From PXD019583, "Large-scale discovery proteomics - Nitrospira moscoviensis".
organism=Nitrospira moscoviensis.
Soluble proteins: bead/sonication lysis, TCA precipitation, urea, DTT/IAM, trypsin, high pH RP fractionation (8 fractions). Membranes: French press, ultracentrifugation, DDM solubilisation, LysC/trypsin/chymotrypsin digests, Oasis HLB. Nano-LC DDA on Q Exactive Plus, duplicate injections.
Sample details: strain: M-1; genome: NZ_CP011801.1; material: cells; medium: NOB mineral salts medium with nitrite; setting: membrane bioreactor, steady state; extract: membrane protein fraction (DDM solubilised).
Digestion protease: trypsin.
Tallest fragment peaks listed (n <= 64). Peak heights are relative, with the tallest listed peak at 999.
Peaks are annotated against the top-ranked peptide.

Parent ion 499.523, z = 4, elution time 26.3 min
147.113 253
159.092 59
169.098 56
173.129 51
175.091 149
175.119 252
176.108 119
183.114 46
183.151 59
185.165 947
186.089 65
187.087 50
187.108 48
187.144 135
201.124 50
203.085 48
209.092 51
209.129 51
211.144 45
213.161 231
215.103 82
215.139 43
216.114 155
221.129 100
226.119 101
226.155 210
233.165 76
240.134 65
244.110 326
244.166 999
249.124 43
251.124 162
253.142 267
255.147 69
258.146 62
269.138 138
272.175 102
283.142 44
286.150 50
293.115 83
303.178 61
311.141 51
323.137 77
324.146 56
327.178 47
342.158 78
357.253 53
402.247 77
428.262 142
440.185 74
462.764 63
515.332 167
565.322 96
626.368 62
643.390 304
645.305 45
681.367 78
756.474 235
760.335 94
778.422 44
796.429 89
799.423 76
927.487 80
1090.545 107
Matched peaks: {"y1 +K": 147.113, "y2 +P": 244.166, "y3 +I": 357.253, "y6 +EYF": 796.429, "y7^2 +K": 462.764, "b2 +VL": 213.161, "y2-H2O": 226.155, "y6-H2O": 778.422, "a2": 185.165, "EYF internal": 440.185}
First choice: VLVDNKMGDVKEYFIPK (90%)
PTMs: none
Explained intensity: 36%
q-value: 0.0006
From protein: DNA-directed RNA polymerase subunit beta' (rpoC, A0A0K2G9J9)
Residues: 1165-1181
Organism: Nitrospira moscoviensis
Looks chimeric with: GWIQLVQR, 2+, precursor 500.29. Ions: y1 175.119, b2 244.110, y2 303.178, y3 402.247, y4 515.332, y5 643.390, y6 756.474